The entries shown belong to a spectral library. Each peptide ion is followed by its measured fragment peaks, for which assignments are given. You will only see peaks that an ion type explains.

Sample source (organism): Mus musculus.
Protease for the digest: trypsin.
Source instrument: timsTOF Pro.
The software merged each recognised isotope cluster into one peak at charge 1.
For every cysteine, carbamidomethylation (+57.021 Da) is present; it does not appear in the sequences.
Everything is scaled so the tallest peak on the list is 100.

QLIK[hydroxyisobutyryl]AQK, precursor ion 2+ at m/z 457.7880
> m=214.15 i=3 = a2
> m=275.17 i=3 = y2
> m=329.18 i=5 = y3-NH3
> m=346.21 i=19 = y3
> m=355.24 i=5 = b3
> m=527.32 i=3 = internal IK[hydroxyisobutyryl]AQ
> m=542.33 i=11 = y4-H2O
> m=543.31 i=10 = y4-NH3
> m=552.34 i=27 = b4-NH3
> m=560.34 i=55 = y4
> m=622.39 i=5 = b5-H2O
> m=623.38 i=12 = b5-NH3
> m=656.39 i=6 = y5-NH3
> m=673.42 i=61 = y5
> m=750.45 i=2 = b6-H2O
> m=786.51 i=16 = y6
> m=914.57 i=100 = prec
Probability correct: 90%

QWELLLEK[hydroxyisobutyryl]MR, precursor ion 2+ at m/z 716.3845
> m=287.15 i=4 = a2
> m=297.13 i=2 = b2-H2O
> m=298.12 i=3 = b2-NH3
> m=306.16 i=2 = y2
> m=426.17 i=2 = b3-H2O
> m=427.16 i=18 = b3-NH3
> m=444.19 i=7 = b3
> m=520.29 i=11 = y3
> m=540.24 i=18 = b4-NH3
> m=557.27 i=6 = b4
> m=649.33 i=31 = y4
> m=653.33 i=15 = b5-NH3
> m=670.35 i=10 = b5
> m=762.42 i=56 = y5
> m=766.41 i=6 = b6-NH3
> m=783.44 i=4 = b6
> m=875.50 i=37 = y6
> m=895.46 i=2 = b7-NH3
> m=988.58 i=15 = y7
> m=1117.62 i=18 = y8
> m=1126.61 i=2 = b8
> m=1431.77 i=100 = prec
Probability correct: 90%